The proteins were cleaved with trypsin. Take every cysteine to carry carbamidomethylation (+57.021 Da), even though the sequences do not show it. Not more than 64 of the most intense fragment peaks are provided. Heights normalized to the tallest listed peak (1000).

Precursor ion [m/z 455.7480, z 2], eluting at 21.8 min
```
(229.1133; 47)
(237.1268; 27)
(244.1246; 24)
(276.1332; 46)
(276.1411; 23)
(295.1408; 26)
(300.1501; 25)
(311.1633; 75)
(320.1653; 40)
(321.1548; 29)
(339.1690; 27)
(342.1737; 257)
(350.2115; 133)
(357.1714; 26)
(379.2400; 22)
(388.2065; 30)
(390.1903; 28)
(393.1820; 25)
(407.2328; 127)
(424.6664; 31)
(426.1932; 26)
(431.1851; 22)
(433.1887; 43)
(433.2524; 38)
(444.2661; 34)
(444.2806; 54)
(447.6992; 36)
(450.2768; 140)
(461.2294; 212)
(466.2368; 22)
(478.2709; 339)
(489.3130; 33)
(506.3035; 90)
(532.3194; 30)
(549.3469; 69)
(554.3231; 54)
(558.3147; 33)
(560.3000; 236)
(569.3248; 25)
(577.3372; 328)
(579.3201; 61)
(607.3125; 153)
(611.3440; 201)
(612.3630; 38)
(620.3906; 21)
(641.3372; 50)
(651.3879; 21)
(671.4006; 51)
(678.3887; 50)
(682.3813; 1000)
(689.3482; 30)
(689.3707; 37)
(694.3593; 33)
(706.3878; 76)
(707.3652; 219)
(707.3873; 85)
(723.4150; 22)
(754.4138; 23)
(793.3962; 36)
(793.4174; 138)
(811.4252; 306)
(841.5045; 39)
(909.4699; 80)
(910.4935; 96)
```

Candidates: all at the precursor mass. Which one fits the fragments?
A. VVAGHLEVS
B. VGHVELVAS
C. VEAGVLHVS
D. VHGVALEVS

VEAGVLHVS, listed as C. Series b and y, matched ions: 4 for A, 2 for B, 9 for C and 3 for D.

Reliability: 99%
Fragment annotation: 229.1133 b2, 300.1501 b3, 342.1737 y3, 357.1714 b4, 407.2328 int. GVLH, 554.3231 y5, 569.3248 b6, 611.3440 y6, 678.3887 a7, 682.3813 y7, 706.3878 b7, 793.4174 y8-H2O, 811.4252 y8, 910.4935 precursor